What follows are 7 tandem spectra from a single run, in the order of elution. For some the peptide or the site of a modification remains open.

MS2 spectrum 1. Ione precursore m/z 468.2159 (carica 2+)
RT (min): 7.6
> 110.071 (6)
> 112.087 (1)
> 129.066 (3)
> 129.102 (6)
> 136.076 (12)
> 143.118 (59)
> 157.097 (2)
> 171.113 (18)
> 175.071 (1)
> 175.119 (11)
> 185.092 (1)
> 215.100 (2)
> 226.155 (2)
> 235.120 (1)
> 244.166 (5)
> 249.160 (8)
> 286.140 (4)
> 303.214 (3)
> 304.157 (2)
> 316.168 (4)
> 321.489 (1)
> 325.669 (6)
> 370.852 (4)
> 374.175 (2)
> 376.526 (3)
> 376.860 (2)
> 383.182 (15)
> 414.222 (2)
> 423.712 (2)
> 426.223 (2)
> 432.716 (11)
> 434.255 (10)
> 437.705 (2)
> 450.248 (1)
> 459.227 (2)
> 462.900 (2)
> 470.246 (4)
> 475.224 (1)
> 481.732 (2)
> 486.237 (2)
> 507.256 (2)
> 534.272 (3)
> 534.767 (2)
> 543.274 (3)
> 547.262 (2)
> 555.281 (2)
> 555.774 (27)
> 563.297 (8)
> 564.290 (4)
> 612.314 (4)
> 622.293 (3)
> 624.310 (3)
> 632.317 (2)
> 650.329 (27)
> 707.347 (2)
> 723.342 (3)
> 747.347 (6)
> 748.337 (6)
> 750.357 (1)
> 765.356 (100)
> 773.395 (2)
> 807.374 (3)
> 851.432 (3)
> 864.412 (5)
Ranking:
#1 AGGGADMAASK [50%]
Peak assignments:
> 110.071 (6) "?"
> 112.087 (1) "?"
> 129.066 (3) "b2"
> 129.102 (6) "y1-18"
> 136.076 (12) "?"
> 143.118 (59) "?"
> 157.097 (2) "?"
> 171.113 (18) "?"
> 175.071 (1) "?"
> 175.119 (11) "?"
> 185.092 (1) "?"
> 215.100 (2) "?"
> 226.155 (2) "?"
> 235.120 (1) "?"
> 244.166 (5) "?"
> 249.160 (8) "?"
> 286.140 (4) "?"
> 303.214 (3) "?"
> 304.157 (2) "?"
> 316.168 (4) "?"
> 321.489 (1) "?"
> 325.669 (6) "?"
> 370.852 (4) "?"
> 374.175 (2) "?"
> 376.526 (3) "?"
> 376.860 (2) "?"
> 383.182 (15) "?"
> 414.222 (2) "?"
> 423.712 (2) "?"
> 426.223 (2) "?"
> 432.716 (11) "?"
> 434.255 (10) "?"
> 437.705 (2) "?"
> 450.248 (1) "?"
> 459.227 (2) "?"
> 462.900 (2) "?"
> 470.246 (4) "?"
> 475.224 (1) "?"
> 481.732 (2) "?"
> 486.237 (2) "?"
> 507.256 (2) "y5"
> 534.272 (3) "?"
> 534.767 (2) "?"
> 543.274 (3) "?"
> 547.262 (2) "?"
> 555.281 (2) "?"
> 555.774 (27) "?"
> 563.297 (8) "?"
> 564.290 (4) "?"
> 612.314 (4) "?"
> 622.293 (3) "y6"
> 624.310 (3) "?"
> 632.317 (2) "?"
> 650.329 (27) "?"
> 707.347 (2) "?"
> 723.342 (3) "?"
> 747.347 (6) "?"
> 748.337 (6) "?"
> 750.357 (1) "y8"
> 765.356 (100) "?"
> 773.395 (2) "?"
> 807.374 (3) "y9"
> 851.432 (3) "?"
> 864.412 (5) "y10"

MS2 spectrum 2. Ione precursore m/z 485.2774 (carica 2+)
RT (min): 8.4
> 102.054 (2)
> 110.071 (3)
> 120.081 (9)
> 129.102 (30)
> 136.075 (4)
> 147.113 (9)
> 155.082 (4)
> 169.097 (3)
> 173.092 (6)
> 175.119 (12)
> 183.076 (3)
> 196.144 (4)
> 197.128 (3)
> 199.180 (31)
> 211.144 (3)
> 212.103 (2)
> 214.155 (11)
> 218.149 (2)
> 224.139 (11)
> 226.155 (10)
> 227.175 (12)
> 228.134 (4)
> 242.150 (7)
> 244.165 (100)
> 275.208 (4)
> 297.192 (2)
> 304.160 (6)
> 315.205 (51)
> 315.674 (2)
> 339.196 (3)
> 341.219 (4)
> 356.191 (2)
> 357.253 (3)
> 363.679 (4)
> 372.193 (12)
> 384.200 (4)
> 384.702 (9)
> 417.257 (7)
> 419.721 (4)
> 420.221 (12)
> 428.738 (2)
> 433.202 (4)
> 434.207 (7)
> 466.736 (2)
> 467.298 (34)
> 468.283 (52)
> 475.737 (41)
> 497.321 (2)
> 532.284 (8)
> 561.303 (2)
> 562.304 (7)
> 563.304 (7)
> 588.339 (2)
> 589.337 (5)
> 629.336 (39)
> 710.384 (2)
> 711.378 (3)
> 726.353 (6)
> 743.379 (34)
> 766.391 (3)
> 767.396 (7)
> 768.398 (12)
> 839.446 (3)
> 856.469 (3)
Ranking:
#1 LINPN[Deamidated]NKR [98%]
Peak assignments:
> 102.054 (2) "?"
> 110.071 (3) "?"
> 120.081 (9) "?"
> 129.102 (30) "?"
> 136.075 (4) "?"
> 147.113 (9) "?"
> 155.082 (4) "?"
> 169.097 (3) "?"
> 173.092 (6) "?"
> 175.119 (12) "y1"
> 183.076 (3) "?"
> 196.144 (4) "?"
> 197.128 (3) "?"
> 199.180 (31) "a2"
> 211.144 (3) "?"
> 212.103 (2) "?"
> 214.155 (11) "?"
> 218.149 (2) "?"
> 224.139 (11) "?"
> 226.155 (10) "?"
> 227.175 (12) "b2"
> 228.134 (4) "?"
> 242.150 (7) "?"
> 244.165 (100) "?"
> 275.208 (4) "?"
> 297.192 (2) "?"
> 304.160 (6) "?"
> 315.205 (51) "?"
> 315.674 (2) "?"
> 339.196 (3) "?"
> 341.219 (4) "b3"
> 356.191 (2) "?"
> 357.253 (3) "?"
> 363.679 (4) "y6-17(2+)"
> 372.193 (12) "y6(2+)"
> 384.200 (4) "?"
> 384.702 (9) "?"
> 417.257 (7) "y3"
> 419.721 (4) "?"
> 420.221 (12) "y7-17(2+)"
> 428.738 (2) "y7(2+)"
> 433.202 (4) "?"
> 434.207 (7) "?"
> 466.736 (2) "?"
> 467.298 (34) "?"
> 468.283 (52) "?"
> 475.737 (41) "?"
> 497.321 (2) "?"
> 532.284 (8) "y4"
> 561.303 (2) "?"
> 562.304 (7) "?"
> 563.304 (7) "?"
> 588.339 (2) "?"
> 589.337 (5) "?"
> 629.336 (39) "y5"
> 710.384 (2) "?"
> 711.378 (3) "?"
> 726.353 (6) "y6-17"
> 743.379 (34) "y6"
> 766.391 (3) "?"
> 767.396 (7) "?"
> 768.398 (12) "?"
> 839.446 (3) "?"
> 856.469 (3) "y7"

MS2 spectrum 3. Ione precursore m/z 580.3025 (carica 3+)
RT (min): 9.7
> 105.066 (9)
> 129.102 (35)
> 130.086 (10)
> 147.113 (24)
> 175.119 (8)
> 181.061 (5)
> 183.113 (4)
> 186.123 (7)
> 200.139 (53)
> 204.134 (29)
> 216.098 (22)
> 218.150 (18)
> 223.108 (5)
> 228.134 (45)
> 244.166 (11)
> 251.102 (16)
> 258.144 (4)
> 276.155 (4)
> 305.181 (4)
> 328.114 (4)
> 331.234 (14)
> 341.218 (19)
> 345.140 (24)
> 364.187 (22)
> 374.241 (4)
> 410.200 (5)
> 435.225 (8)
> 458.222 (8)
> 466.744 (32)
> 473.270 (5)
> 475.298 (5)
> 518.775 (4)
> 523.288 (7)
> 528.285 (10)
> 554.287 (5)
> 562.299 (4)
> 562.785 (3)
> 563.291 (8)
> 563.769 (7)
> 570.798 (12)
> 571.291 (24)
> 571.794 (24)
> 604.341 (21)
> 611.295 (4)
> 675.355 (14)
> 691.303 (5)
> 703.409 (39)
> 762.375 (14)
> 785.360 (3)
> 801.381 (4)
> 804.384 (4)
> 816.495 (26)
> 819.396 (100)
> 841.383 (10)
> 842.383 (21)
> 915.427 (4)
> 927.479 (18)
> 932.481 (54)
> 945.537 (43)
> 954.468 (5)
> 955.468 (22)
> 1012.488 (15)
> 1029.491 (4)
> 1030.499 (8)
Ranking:
#1 LKKQDPEN[Ammonia-loss]GAGSAALEK [35%]
Peak assignments:
> 105.066 (9) "?"
> 129.102 (35) "y1-18"
> 130.086 (10) "y1-17"
> 147.113 (24) "y1"
> 175.119 (8) "?"
> 181.061 (5) "?"
> 183.113 (4) "?"
> 186.123 (7) "?"
> 200.139 (53) "?"
> 204.134 (29) "?"
> 216.098 (22) "?"
> 218.150 (18) "?"
> 223.108 (5) "?"
> 228.134 (45) "?"
> 244.166 (11) "?"
> 251.102 (16) "?"
> 258.144 (4) "y2-18"
> 276.155 (4) "y2"
> 305.181 (4) "?"
> 328.114 (4) "?"
> 331.234 (14) "?"
> 341.218 (19) "?"
> 345.140 (24) "?"
> 364.187 (22) "?"
> 374.241 (4) "?"
> 410.200 (5) "?"
> 435.225 (8) "?"
> 458.222 (8) "?"
> 466.744 (32) "?"
> 473.270 (5) "?"
> 475.298 (5) "?"
> 518.775 (4) "?"
> 523.288 (7) "?"
> 528.285 (10) "?"
> 554.287 (5) "?"
> 562.299 (4) "?"
> 562.785 (3) "?"
> 563.291 (8) "?"
> 563.769 (7) "y12(2+)"
> 570.798 (12) "?"
> 571.291 (24) "?"
> 571.794 (24) "?"
> 604.341 (21) "?"
> 611.295 (4) "?"
> 675.355 (14) "y7"
> 691.303 (5) "?"
> 703.409 (39) "?"
> 762.375 (14) "?"
> 785.360 (3) "?"
> 801.381 (4) "?"
> 804.384 (4) "?"
> 816.495 (26) "?"
> 819.396 (100) "?"
> 841.383 (10) "?"
> 842.383 (21) "?"
> 915.427 (4) "?"
> 927.479 (18) "?"
> 932.481 (54) "?"
> 945.537 (43) "?"
> 954.468 (5) "?"
> 955.468 (22) "?"
> 1012.488 (15) "?"
> 1029.491 (4) "y11"
> 1030.499 (8) "?"

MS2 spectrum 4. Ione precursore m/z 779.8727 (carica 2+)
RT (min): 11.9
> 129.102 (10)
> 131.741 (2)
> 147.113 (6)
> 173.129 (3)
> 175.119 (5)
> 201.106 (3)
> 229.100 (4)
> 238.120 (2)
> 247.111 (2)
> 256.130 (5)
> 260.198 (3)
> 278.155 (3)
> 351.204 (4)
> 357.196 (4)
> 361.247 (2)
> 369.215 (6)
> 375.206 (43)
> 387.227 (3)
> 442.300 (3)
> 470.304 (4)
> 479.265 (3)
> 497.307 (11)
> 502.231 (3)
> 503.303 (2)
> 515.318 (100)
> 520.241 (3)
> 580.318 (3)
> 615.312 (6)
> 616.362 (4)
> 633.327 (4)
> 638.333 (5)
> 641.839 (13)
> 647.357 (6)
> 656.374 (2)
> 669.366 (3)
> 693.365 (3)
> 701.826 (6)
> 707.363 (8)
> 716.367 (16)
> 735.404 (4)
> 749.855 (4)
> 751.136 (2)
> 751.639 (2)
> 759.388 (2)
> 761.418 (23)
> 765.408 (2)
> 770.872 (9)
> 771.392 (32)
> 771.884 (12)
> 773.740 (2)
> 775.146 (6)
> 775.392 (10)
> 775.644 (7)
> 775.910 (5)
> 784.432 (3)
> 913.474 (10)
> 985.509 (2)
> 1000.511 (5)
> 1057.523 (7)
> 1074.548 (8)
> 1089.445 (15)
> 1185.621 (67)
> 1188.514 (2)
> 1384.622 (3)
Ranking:
#1 KLEVPEGSC[Propionamide]CSAHK [30%]
Peak assignments:
> 129.102 (10) "y1-18"
> 131.741 (2) "?"
> 147.113 (6) "y1"
> 173.129 (3) "?"
> 175.119 (5) "?"
> 201.106 (3) "?"
> 229.100 (4) "?"
> 238.120 (2) "?"
> 247.111 (2) "?"
> 256.130 (5) "?"
> 260.198 (3) "?"
> 278.155 (3) "?"
> 351.204 (4) "?"
> 357.196 (4) "?"
> 361.247 (2) "?"
> 369.215 (6) "?"
> 375.206 (43) "?"
> 387.227 (3) "?"
> 442.300 (3) "a4"
> 470.304 (4) "b4"
> 479.265 (3) "?"
> 497.307 (11) "?"
> 502.231 (3) "?"
> 503.303 (2) "?"
> 515.318 (100) "?"
> 520.241 (3) "?"
> 580.318 (3) "?"
> 615.312 (6) "?"
> 616.362 (4) "?"
> 633.327 (4) "?"
> 638.333 (5) "?"
> 641.839 (13) "?"
> 647.357 (6) "?"
> 656.374 (2) "?"
> 669.366 (3) "?"
> 693.365 (3) "?"
> 701.826 (6) "?"
> 707.363 (8) "?"
> 716.367 (16) "?"
> 735.404 (4) "b7-18"
> 749.855 (4) "?"
> 751.136 (2) "?"
> 751.639 (2) "?"
> 759.388 (2) "?"
> 761.418 (23) "?"
> 765.408 (2) "?"
> 770.872 (9) "p-18(2+)"
> 771.392 (32) "?"
> 771.884 (12) "?"
> 773.740 (2) "?"
> 775.146 (6) "?"
> 775.392 (10) "?"
> 775.644 (7) "?"
> 775.910 (5) "?"
> 784.432 (3) "?"
> 913.474 (10) "?"
> 985.509 (2) "?"
> 1000.511 (5) "?"
> 1057.523 (7) "?"
> 1074.548 (8) "?"
> 1089.445 (15) "y10"
> 1185.621 (67) "?"
> 1188.514 (2) "y11"
> 1384.622 (3) "?"

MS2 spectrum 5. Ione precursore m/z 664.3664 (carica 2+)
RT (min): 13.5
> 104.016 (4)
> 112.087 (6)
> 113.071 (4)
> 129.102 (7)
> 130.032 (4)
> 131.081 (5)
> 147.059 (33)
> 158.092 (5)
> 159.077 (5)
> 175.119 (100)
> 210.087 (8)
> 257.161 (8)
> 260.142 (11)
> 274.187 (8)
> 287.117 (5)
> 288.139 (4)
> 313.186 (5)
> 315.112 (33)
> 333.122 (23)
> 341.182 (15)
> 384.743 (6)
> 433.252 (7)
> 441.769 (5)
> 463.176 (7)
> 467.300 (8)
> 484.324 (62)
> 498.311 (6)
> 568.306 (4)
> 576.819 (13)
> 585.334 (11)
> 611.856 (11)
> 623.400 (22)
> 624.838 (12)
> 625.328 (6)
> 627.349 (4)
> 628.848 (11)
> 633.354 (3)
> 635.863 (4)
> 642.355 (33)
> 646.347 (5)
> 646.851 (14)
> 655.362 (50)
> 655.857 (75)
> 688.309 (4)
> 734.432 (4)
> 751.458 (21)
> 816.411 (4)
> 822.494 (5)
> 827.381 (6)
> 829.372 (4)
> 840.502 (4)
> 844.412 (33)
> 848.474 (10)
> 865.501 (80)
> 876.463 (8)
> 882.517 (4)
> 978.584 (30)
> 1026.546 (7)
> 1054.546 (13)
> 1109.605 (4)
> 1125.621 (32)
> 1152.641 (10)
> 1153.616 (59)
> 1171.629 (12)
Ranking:
#1 AGTCINQRPIVR [99%]
Peak assignments:
> 104.016 (4) "?"
> 112.087 (6) "immonium R-17"
> 113.071 (4) "?"
> 129.102 (7) "?"
> 130.032 (4) "?"
> 131.081 (5) "internal GT-28"
> 147.059 (33) "?"
> 158.092 (5) "y1-17"
> 159.077 (5) "internal GT"
> 175.119 (100) "y1"
> 210.087 (8) "?"
> 257.161 (8) "y2-17"
> 260.142 (11) "?"
> 274.187 (8) "y2"
> 287.117 (5) "?"
> 288.139 (4) "?"
> 313.186 (5) "?"
> 315.112 (33) "b4-18"
> 333.122 (23) "b4"
> 341.182 (15) "?"
> 384.743 (6) "y6(2+)"
> 433.252 (7) "y7-17(2+)"
> 441.769 (5) "y7(2+)"
> 463.176 (7) "?"
> 467.300 (8) "y4-17"
> 484.324 (62) "y4"
> 498.311 (6) "y8(2+)"
> 568.306 (4) "b11-18(2+)"
> 576.819 (13) "?"
> 585.334 (11) "?"
> 611.856 (11) "?"
> 623.400 (22) "y5-17"
> 624.838 (12) "?"
> 625.328 (6) "?"
> 627.349 (4) "?"
> 628.848 (11) "y11(2+)"
> 633.354 (3) "?"
> 635.863 (4) "?"
> 642.355 (33) "?"
> 646.347 (5) "?"
> 646.851 (14) "?"
> 655.362 (50) "p-18(2+)"
> 655.857 (75) "p-17(2+)"
> 688.309 (4) "b7"
> 734.432 (4) "?"
> 751.458 (21) "y6-17"
> 816.411 (4) "a8"
> 822.494 (5) "?"
> 827.381 (6) "b8-17"
> 829.372 (4) "?"
> 840.502 (4) "?"
> 844.412 (33) "b8"
> 848.474 (10) "?"
> 865.501 (80) "y7-17"
> 876.463 (8) "?"
> 882.517 (4) "?"
> 978.584 (30) "y8-17"
> 1026.546 (7) "a10"
> 1054.546 (13) "b10"
> 1109.605 (4) "?"
> 1125.621 (32) "a11"
> 1152.641 (10) "?"
> 1153.616 (59) "b11"
> 1171.629 (12) "?"

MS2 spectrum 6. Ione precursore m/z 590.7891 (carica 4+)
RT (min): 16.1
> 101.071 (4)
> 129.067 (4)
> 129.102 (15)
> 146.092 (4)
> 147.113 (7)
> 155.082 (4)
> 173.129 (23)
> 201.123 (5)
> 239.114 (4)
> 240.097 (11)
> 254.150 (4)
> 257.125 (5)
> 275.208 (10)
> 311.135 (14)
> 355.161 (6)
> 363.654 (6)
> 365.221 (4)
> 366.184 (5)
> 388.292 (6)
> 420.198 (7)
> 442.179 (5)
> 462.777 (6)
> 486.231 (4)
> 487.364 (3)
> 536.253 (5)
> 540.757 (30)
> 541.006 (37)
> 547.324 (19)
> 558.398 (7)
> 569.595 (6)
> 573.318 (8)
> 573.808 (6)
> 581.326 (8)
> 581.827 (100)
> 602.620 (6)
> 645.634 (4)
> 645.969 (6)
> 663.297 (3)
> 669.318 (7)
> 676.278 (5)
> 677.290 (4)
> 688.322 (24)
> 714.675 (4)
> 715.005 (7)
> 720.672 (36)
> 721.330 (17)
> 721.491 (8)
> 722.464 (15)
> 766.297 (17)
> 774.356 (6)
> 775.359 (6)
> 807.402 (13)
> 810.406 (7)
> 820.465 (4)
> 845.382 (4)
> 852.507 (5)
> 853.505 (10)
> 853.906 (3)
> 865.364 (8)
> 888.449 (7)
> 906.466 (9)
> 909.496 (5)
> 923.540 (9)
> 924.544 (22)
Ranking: no confident match

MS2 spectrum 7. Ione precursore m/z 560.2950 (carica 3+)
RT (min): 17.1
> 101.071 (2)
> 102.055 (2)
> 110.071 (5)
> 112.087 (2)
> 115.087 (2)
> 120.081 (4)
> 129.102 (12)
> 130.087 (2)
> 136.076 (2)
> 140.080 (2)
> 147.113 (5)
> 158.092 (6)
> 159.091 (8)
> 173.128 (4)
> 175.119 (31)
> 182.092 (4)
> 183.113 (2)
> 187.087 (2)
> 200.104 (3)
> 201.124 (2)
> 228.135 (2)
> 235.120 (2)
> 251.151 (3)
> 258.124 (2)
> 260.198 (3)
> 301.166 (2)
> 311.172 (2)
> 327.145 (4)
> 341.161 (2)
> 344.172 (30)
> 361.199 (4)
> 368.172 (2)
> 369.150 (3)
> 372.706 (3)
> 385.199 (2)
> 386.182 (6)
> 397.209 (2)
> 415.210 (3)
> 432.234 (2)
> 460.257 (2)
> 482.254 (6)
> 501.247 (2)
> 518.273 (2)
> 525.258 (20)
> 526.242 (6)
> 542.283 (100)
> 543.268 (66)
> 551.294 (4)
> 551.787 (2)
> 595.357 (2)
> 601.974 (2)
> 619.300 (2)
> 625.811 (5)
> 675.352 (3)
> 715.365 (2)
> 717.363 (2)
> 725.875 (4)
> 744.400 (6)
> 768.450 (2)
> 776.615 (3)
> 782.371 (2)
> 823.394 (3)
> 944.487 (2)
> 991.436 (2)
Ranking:
#1 GAVTVSTNMAGRGTDIK isolated at M+1 [80%]
Peak assignments:
> 101.071 (2) "a2"
> 102.055 (2) "?"
> 110.071 (5) "?"
> 112.087 (2) "immonium R-17"
> 115.087 (2) "?"
> 120.081 (4) "?"
> 129.102 (12) "y1-18"
> 130.087 (2) "y1-17"
> 136.076 (2) "?"
> 140.080 (2) "?"
> 147.113 (5) "y1"
> 158.092 (6) "?"
> 159.091 (8) "?"
> 173.128 (4) "?"
> 175.119 (31) "?"
> 182.092 (4) "?"
> 183.113 (2) "?"
> 187.087 (2) "?"
> 200.104 (3) "?"
> 201.124 (2) "?"
> 228.135 (2) "b3"
> 235.120 (2) "?"
> 251.151 (3) "?"
> 258.124 (2) "?"
> 260.198 (3) "y2"
> 301.166 (2) "?"
> 311.172 (2) "b4-18"
> 327.145 (4) "?"
> 341.161 (2) "?"
> 344.172 (30) "?"
> 361.199 (4) "?"
> 368.172 (2) "?"
> 369.150 (3) "?"
> 372.706 (3) "?"
> 385.199 (2) "?"
> 386.182 (6) "?"
> 397.209 (2) "?"
> 415.210 (3) "?"
> 432.234 (2) "?"
> 460.257 (2) "?"
> 482.254 (6) "?"
> 501.247 (2) "?"
> 518.273 (2) "?"
> 525.258 (20) "?"
> 526.242 (6) "?"
> 542.283 (100) "?"
> 543.268 (66) "?"
> 551.294 (4) "?"
> 551.787 (2) "?"
> 595.357 (2) "?"
> 601.974 (2) "?"
> 619.300 (2) "?"
> 625.811 (5) "y12(2+)"
> 675.352 (3) "y13(2+)"
> 715.365 (2) "?"
> 717.363 (2) "y14-17(2+)"
> 725.875 (4) "y14(2+)"
> 744.400 (6) "?"
> 768.450 (2) "?"
> 776.615 (3) "?"
> 782.371 (2) "?"
> 823.394 (3) "?"
> 944.487 (2) "?"
> 991.436 (2) "?"

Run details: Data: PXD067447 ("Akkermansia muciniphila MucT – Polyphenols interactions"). The sample originates from Akkermansia muciniphila ATCC BAA-835. Experimental condition: strain: MucT (ATCC BAA-835); material: cells; medium: basal medium; treatment: vehicle control; time: 12 h. Protein cleavage by trypsin. Recorded with HCD fragmentation (instrument: Orbitrap Exploris 480).